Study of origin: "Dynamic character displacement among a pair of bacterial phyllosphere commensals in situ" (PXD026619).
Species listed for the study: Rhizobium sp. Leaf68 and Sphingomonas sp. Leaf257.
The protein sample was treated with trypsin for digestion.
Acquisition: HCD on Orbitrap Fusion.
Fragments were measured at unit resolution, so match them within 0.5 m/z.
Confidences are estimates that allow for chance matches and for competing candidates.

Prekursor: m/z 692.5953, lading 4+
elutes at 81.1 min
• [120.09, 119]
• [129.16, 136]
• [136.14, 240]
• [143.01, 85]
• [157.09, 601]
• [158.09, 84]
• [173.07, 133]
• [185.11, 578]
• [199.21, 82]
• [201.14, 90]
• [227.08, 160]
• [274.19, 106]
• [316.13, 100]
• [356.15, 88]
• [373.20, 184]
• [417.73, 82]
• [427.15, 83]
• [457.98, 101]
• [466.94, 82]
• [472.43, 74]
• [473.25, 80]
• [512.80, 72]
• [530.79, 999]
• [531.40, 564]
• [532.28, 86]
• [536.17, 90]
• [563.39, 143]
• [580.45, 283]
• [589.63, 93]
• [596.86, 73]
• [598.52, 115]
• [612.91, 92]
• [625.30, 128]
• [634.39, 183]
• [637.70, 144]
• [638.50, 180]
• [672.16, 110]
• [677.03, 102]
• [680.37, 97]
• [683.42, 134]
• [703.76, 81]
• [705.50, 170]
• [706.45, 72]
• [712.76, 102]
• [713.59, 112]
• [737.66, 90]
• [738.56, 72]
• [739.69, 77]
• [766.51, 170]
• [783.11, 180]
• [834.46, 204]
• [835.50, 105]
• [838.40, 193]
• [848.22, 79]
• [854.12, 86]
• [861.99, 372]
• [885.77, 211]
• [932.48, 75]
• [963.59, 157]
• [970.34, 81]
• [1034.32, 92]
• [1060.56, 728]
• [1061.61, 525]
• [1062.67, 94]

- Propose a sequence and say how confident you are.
  IAAGDSWKDEYGSIDVPEEAAFLRK
Estimated probability: 99%

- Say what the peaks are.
  563.39 is y4, 634.39 is y5, 705.50 is y6, 834.46 is y7, 417.73 is y7++, 963.59 is y8, 1060.56 is y9, 530.79 is y9++, 580.45 is y10++, 766.51 is y14++, 848.22 is y15++, 1034.32 is y18++, 861.99 is y23+++, 885.77 is y24+++, 185.11 is b2, 157.09 is a2, 120.09 is immonium F, 136.14 is immonium Y, 706.45 is y6 isotope, 835.50 is y7 isotope, 1061.61 is y9 isotope

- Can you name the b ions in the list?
  b2.